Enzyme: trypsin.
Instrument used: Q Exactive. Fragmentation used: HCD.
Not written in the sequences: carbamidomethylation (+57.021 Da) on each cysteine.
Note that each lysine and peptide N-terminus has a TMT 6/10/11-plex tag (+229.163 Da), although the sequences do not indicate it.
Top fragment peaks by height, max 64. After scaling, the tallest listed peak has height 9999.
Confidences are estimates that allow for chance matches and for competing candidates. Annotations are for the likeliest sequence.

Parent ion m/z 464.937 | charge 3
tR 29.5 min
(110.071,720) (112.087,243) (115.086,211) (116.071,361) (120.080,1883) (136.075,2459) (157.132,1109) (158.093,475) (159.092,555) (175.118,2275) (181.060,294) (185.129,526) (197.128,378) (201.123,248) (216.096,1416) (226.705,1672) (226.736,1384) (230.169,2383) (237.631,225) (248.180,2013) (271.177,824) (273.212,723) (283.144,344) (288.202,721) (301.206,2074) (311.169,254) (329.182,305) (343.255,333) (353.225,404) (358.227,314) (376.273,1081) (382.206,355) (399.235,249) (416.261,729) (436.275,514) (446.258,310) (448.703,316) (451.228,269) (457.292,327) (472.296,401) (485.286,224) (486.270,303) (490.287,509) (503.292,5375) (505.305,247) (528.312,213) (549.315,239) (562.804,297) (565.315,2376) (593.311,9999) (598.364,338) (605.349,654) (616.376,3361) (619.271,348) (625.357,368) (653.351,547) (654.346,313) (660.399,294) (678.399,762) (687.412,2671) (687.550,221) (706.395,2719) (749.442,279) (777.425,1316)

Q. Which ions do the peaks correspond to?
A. 175.118 y1 +R, 288.202 y2 +I, 416.261 y3 +Q, 503.292 y4 +S, 616.376 y5 +L, 687.412 y6 +A, 301.206 b1 +A, 593.311 b3 +YE, 706.395 b4 +I, 777.425 b5 +A, 158.093 y1-NH3, 271.177 y2-NH3, 399.235 y3-NH3, 485.286 y4-H2O, 486.270 y4-NH3, 598.364 y5-H2O, 446.258 b2-H2O, 273.212 a1, 436.275 a2, 565.315 a3, 678.399 a4, 749.442 a5, 157.132 int. IA-CO, 185.129 int. IA, 201.123 int. LS, 216.096 int. SQ, 311.169 int. LSQ-H2O, 329.182 int. LSQ, 112.087 immonium R-NH3, 136.075 immonium Y, 230.169 whole tag

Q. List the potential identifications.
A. AYEIALSQIR - almost certain, 99%